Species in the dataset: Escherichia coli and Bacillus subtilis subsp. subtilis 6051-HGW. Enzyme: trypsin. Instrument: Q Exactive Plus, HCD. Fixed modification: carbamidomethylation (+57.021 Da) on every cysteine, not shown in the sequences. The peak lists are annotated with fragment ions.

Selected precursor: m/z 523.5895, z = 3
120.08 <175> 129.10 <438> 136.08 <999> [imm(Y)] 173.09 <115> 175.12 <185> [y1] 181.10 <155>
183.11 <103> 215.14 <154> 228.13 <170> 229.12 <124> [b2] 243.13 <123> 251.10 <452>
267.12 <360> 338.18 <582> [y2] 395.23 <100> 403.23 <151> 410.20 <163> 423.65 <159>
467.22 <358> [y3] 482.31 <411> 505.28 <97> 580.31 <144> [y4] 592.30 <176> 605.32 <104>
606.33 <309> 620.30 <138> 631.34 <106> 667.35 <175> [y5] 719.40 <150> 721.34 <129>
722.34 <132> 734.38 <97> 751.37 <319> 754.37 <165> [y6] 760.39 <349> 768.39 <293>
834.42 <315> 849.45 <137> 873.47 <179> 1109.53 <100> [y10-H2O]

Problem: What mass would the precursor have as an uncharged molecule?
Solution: Subtract 1.00728 from the m/z and multiply the result by 3: 1567.747 Da.

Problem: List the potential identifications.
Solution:
* LDNVATSNSSIEYR: 99%

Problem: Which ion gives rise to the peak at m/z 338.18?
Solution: m/z 338.18 represents y2, namely the last 2 residues (YR), charge 1+.

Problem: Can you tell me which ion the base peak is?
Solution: m/z 136.08 is assigned as imm(Y), that is, the immonium ion of tyrosine.

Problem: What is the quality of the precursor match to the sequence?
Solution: That is an error of -0.7 ppm, since the calculated m/z is 523.5899.

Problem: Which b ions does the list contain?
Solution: b2.